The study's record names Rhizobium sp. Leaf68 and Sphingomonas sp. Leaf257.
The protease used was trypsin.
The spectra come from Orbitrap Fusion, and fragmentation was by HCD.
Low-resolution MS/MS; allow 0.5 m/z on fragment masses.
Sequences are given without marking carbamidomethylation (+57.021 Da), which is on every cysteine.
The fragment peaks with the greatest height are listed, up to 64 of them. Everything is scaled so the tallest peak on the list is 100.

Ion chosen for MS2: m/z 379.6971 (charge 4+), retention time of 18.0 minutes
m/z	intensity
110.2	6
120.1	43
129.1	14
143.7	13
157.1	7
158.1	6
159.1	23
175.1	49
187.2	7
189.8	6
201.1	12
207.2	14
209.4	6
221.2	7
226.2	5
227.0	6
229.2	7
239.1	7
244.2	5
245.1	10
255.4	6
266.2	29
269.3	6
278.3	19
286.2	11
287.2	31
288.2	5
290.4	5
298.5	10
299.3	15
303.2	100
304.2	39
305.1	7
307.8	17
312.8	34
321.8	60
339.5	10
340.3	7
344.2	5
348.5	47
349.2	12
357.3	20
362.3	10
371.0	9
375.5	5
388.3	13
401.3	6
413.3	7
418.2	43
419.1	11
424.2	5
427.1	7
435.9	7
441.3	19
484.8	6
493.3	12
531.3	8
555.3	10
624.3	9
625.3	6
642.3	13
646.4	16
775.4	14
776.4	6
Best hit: FRHNSVEDLDKR (99%)
PTMs: none
Elemental formula: C64H102N22O21
Error: +0.2 ppm
Bond coverage: 9 of 11
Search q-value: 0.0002
Residues the ladder does not order: F1-H3
Ions assigned: H immonium (110.2) | F immonium (120.1) | y(1)-H2O (157.1) | y(1) (175.1) | b(3)++ (221.2) | y(4)++ (266.2) | b(4)++ (278.3) | b(2)-H2O or y(2)-NH3 (286.2) | b(2)-NH3 (287.2) | y(2) (303.2) | b(5)++ (321.8) | b(6)-H2O++ (362.3) | y(6)++ (388.3) | y(3)-NH3 (401.3) | a(3) (413.3) | y(3) (418.2) | y(3) M+1 (419.1) | b(3)-NH3 (424.2) | b(7)++ (435.9) | b(3) (441.3) | b(8)++ (493.3) | y(4) (531.3) | b(4) (555.3) | b(5)-H2O (624.3) | b(5) (642.3) | y(5) (646.4) | y(6) (775.4) | y(6) M+1 (776.4)